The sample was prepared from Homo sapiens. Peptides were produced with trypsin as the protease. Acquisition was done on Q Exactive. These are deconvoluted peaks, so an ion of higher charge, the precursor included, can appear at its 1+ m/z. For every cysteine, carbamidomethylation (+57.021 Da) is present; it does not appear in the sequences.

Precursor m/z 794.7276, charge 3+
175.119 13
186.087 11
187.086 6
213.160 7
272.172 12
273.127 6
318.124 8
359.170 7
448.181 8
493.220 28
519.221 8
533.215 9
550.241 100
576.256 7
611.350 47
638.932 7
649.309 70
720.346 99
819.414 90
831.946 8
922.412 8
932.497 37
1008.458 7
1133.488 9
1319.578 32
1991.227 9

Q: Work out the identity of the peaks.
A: y1 at 175.119; b2 at 186.087; LV internal at 213.160; y2-NH3 at 318.124; b4 at 448.181; y4 at 493.220; b5 at 519.221; y5-NH3 at 533.215; y5 at 550.241; y6 at 649.309; y7 at 720.346; y8 at 819.414; b8 at 922.412; y9 at 932.497; b12-H2O at 1319.578

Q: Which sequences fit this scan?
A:
#1 ANFDAQQFAGTWLLVAVGSACR: firm, 99%

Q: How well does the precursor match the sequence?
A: Calculated m/z: 794.7268; error: +1.0 ppm.